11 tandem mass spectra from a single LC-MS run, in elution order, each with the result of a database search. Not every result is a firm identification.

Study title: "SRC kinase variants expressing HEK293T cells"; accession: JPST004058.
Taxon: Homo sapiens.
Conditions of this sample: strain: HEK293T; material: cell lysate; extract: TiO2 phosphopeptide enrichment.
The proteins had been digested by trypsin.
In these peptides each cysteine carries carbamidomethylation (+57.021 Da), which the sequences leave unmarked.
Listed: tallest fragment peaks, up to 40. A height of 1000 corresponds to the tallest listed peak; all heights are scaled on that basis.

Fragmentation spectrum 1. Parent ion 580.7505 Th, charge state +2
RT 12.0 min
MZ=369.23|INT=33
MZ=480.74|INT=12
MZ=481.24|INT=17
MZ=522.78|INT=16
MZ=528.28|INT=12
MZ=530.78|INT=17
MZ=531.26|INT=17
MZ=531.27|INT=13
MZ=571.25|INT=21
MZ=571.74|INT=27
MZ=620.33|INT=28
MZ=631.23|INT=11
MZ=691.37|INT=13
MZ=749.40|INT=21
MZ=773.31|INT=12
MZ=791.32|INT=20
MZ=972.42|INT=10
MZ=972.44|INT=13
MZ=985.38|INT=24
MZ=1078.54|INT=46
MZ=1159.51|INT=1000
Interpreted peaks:
- 620.33: y6
- 691.37: y7 +A
- 972.42: y9 +S[+79.9663]N
- 481.24: y10-H3PO4++
- 571.74: parent-H2O++
Best candidate: TSS[+79.9663]NASTISGR, probable, 85%
Measured neutral mass: 1159.486 Da
Order taken from the database: T1-S2, S3-N4, S6-R11

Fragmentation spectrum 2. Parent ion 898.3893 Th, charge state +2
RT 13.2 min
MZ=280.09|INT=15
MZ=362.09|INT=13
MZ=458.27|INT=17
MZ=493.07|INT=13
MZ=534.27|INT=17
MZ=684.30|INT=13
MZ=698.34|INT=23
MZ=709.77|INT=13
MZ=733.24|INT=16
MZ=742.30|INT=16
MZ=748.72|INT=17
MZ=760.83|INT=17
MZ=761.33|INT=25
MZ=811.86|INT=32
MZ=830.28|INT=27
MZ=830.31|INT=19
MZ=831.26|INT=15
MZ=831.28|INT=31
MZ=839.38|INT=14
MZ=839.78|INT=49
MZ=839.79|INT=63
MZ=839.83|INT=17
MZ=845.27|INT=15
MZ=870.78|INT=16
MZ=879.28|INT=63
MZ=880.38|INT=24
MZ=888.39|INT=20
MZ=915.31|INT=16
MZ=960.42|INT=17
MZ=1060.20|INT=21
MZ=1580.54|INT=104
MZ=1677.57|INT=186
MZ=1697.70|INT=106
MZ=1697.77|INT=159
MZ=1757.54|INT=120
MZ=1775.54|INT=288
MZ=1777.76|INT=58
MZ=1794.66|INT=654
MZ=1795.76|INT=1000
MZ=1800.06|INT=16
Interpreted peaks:
- 534.27: y5
- 760.83: y15++
- 1795.76: parent
- 761.33: y15++ isotope
Best candidate: SSTPGSPTHVS[+79.9663]SGSNASR, unlikely, 30% / SSTPGSPTHVSS[+79.9663]GSNASR, unlikely, 15% / SSTPGSPT[+79.9663]HVSSGSNASR, unlikely, 5%
Measured neutral mass: 1794.764 Da

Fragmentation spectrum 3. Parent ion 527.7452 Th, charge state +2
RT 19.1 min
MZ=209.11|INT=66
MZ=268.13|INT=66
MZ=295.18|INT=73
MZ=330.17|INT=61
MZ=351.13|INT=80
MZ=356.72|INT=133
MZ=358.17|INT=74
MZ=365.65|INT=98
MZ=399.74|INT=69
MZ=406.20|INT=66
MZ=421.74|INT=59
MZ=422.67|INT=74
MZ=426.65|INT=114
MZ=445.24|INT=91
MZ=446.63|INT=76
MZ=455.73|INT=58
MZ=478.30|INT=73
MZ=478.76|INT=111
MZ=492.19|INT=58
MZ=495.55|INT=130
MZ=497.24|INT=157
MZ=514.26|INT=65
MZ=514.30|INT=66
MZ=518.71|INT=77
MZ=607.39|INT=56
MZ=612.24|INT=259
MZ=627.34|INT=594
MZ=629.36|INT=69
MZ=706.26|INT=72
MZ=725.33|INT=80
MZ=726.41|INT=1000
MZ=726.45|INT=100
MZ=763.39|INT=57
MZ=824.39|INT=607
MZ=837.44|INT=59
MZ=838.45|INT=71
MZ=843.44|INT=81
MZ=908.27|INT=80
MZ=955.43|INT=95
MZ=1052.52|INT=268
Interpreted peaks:
- 445.24: y4
- 612.24: y5 +S[+79.9663]
- 725.33: y6 +L
- 824.39: y7 +V
- 330.17: b3 +TEV
- 514.26: y5-H3PO4
- 627.34: y6-H3PO4
- 726.41: y7-H3PO4
- 478.76: parent-H3PO4++
Best candidate: TEVLS[+79.9663]PNSK, confident, 99%
Measured neutral mass: 1053.476 Da
Order taken from the database: T1-E2, P6-K9

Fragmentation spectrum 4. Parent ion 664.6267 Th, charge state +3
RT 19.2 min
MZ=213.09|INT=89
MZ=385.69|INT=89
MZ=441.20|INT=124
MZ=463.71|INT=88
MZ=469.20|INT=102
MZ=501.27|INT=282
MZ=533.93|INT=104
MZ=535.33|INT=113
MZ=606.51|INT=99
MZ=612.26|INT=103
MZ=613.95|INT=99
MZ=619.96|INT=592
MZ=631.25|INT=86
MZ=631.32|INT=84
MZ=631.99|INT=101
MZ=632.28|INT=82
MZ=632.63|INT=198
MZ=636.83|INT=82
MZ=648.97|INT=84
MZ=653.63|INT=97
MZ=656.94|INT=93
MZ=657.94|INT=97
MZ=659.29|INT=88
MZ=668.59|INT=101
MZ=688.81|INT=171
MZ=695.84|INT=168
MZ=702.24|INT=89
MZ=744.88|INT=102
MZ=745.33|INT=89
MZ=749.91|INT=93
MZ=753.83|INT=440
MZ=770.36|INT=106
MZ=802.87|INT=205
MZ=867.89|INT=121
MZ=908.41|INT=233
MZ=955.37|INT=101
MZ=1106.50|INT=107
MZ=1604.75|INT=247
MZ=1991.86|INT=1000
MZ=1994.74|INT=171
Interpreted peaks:
- 501.27: y4
- 770.36: y7 +PGD
- 385.69: y7++
- 688.81: y12++
- 1604.75: y14 +VE
- 802.87: y14++
- 463.71: y9-H3PO4++
- 469.20: b4-H2O
- 1991.86: parent
Best candidate: EEEVERPVSS[+79.9663]PGDPEQK, likely, 65% / EEEVERPVS[+79.9663]SPGDPEQK, unlikely, 25%
Measured neutral mass: 1990.858 Da

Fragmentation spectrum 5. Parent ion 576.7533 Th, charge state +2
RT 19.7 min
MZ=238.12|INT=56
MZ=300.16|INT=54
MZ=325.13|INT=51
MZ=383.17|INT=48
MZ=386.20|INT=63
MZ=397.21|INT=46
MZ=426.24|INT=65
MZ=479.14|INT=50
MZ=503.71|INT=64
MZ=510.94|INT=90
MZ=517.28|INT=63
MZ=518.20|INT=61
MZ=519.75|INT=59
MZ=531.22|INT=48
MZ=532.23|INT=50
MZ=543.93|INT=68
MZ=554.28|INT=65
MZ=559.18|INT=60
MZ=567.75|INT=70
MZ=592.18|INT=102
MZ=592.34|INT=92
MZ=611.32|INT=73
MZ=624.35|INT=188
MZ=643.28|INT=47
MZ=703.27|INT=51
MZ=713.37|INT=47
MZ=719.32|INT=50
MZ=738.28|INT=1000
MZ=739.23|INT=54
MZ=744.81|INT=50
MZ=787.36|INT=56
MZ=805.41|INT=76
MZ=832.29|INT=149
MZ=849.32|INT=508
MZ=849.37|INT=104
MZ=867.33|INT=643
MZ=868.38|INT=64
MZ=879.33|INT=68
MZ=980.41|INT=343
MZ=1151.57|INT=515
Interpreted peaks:
- 518.20: y3 +Y[+79.9663]QK
- 738.28: y5 +GY
- 867.33: y6 +E
- 980.41: y7 +I
- 849.32: y6-H2O
- 532.23: y8-H2O++
- 397.21: b4-H2O
- 567.75: parent-H2O++
- 592.18: int(GYY[+79.9663]Q)
Best candidate: ATIEGYY[+79.9663]QK, probable, 90% / ATIEGY[+79.9663]YQK, unlikely, 5%
Measured neutral mass: 1151.492 Da
Order taken from the database: A1-T2, G5-Y6, Y7-K9

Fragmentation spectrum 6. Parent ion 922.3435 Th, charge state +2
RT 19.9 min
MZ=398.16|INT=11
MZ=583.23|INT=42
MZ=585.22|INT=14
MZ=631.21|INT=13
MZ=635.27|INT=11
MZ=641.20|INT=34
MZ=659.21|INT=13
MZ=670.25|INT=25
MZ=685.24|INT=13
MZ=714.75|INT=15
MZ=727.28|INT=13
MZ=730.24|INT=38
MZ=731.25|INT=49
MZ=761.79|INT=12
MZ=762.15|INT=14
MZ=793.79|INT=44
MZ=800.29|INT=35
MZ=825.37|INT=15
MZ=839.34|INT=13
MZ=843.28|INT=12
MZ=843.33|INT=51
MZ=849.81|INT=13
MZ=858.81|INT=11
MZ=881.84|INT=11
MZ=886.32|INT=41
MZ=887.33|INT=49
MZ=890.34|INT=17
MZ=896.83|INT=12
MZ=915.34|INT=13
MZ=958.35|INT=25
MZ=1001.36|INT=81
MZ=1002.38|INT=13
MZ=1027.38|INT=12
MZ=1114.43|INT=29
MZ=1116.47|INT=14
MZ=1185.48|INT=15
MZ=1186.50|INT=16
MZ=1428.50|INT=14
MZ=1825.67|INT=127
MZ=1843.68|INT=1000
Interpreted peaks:
- 583.23: y4
- 670.25: y5 +S
- 886.32: y7 +SE
- 1001.36: y8 +D
- 1114.43: y9 +L
- 1185.48: y10 +A
- 1428.50: y11 +Y[+79.9663]
- 714.75: y11++
- 793.79: y13++ +GT
- 659.21: b6
- 730.24: b7 +A
- 843.33: b8 +L
- 958.35: b9 +D
- 761.79: y13-CH4SO++
- 398.16: b5-H2O
- 641.20: b6-H2O
- 1027.38: b10-H2O
- 631.21: a6
- 890.34: parent-CH4SO++
- 1843.68: parent
Best candidate: AGEGTY[+79.9663]ALDSESCM[+15.9949]EK, confident, 99%
Measured neutral mass: 1842.672 Da
Order taken from the database: A1-E3, G4-T5, S10-E11, C13-K16

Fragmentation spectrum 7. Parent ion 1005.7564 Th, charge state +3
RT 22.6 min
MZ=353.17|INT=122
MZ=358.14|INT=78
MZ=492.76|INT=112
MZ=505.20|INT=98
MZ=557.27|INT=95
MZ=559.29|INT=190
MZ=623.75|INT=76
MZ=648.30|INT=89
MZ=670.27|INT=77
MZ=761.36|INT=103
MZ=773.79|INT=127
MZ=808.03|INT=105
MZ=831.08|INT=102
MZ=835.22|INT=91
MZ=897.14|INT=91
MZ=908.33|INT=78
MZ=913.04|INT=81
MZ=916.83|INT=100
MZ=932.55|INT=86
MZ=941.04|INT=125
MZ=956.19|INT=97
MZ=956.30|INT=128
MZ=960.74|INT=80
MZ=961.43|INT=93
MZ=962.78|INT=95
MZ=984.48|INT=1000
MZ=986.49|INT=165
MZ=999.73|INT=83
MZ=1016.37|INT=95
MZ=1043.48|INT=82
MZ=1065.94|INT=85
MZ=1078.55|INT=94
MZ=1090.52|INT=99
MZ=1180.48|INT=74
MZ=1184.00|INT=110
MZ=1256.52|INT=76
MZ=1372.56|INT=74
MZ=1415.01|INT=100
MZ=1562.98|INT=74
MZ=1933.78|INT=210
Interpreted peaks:
- 559.29: y6
- 984.48: y10
- 557.27: y11++ +E
- 1184.00: y22++
- 505.20: b4
- 1016.37: b18++
- 648.30: y13-H2O++
- 358.14: b3-H2O
- 1933.78: b18-H3PO4
- 999.73: parent-H2O+++
- 670.27: int(PDQEAE)
Best candidate: [+42.0106]-MTTESGSDSES[+79.9663]KPDQEAEPQEAAGAQGR, unlikely, 25% / [+42.0106]-MTTESGSDS[+79.9663]ESKPDQEAEPQEAAGAQGR, unlikely, 15% / [+42.0106]-MTTESGS[+79.9663]DSESKPDQEAEPQEAAGAQGR, unlikely, 15%
Measured neutral mass: 3014.247 Da

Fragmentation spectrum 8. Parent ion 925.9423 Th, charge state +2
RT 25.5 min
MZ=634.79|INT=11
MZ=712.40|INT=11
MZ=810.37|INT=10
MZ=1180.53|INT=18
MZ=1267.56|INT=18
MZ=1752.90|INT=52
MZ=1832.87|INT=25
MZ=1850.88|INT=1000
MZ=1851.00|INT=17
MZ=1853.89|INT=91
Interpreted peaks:
- 810.37: y7
- 1180.53: y11
- 1267.56: y12 +S
- 712.40: y7-H3PO4
- 1850.88: parent
Best candidate: IEEVLSPEGSPSKS[+79.9663]PSK, possible, 40% / IEEVLSPEGSPSKSPS[+79.9663]K, unlikely, 10% / IEEVLSPEGSPS[+79.9663]KSPSK, unlikely, 10%
Measured neutral mass: 1849.870 Da

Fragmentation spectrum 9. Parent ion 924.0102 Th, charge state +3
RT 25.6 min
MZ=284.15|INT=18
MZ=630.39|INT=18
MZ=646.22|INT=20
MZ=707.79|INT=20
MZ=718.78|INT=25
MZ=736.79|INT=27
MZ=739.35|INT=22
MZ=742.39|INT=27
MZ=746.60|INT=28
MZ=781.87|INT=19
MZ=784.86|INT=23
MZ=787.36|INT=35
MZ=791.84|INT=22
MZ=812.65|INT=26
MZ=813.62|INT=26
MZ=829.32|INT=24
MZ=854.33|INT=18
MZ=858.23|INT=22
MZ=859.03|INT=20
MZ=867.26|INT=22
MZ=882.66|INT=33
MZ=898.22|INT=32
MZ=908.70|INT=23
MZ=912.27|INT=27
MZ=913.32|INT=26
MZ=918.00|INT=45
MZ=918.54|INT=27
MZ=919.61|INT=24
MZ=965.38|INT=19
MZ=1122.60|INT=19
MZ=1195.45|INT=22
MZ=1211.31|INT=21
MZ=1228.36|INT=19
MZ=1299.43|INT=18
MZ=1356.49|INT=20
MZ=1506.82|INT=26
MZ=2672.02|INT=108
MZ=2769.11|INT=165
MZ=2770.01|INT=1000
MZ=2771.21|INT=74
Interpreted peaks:
- 707.79: y11++
- 965.38: y16++
- 1299.43: b11
- 787.36: y14-H3PO4++
- 918.00: parent-H2O+++
- 2770.01: parent
Best candidate: DGDEKT[+79.9663]DEEAEGPYS[+79.9663]DNEMLTHK, unlikely, 20% / DGDEKT[+79.9663]DEEAEGPYSDNEMLT[+79.9663]HK, unlikely, 20% / DGDEKT[+79.9663]DEEAEGPY[+79.9663]SDNEMLTHK, unlikely, 15%
Measured neutral mass: 2769.009 Da

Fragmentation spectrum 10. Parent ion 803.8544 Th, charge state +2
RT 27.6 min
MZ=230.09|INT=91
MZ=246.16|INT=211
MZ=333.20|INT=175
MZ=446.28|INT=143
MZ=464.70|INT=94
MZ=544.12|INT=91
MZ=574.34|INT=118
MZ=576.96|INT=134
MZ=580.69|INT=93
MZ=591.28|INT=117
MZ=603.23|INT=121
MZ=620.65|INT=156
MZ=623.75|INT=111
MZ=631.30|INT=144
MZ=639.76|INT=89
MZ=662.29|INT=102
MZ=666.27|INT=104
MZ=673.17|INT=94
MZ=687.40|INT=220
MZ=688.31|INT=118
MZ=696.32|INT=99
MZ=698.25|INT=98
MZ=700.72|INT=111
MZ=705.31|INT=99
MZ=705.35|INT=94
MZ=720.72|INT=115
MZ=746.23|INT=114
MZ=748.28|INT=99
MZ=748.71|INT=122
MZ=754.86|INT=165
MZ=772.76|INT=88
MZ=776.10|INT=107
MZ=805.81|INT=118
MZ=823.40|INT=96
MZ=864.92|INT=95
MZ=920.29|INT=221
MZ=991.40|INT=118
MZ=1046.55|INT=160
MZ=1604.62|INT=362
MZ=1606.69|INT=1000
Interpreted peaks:
- 246.16: y2 +AR
- 333.20: y3 +S
- 446.28: y4 +L
- 574.34: y5 +Q
- 687.40: y6 +L
- 920.29: b7
- 544.12: b4-H2O
- 673.17: b5-H2O
- 754.86: parent-H3PO4++
Best candidate: GCTY[+79.9663]ETQLQLSAR, probable, 85%
Measured neutral mass: 1605.694 Da
Order taken from the database: G1-Q7, A12-R13

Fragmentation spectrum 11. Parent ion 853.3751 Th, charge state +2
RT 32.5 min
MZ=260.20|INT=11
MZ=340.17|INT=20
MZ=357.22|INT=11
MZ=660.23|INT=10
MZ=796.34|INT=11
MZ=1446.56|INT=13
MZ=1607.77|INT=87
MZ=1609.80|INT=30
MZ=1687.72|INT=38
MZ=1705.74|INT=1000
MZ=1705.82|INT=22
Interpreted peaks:
- 260.20: y2 +LK
- 1446.56: b13
- 357.22: y3-H2O
- 340.17: b3-H3PO4
- 1705.74: parent
Best candidate: RNS[+79.9663]SEASSGDFLDLK, unlikely, 30% / RNSS[+79.9663]EASSGDFLDLK, unlikely, 10% / RNSSEAS[+79.9663]SGDFLDLK, unlikely, 10% / RNSSEASS[+79.9663]GDFLDLK, unlikely, 10%
Measured neutral mass: 1704.736 Da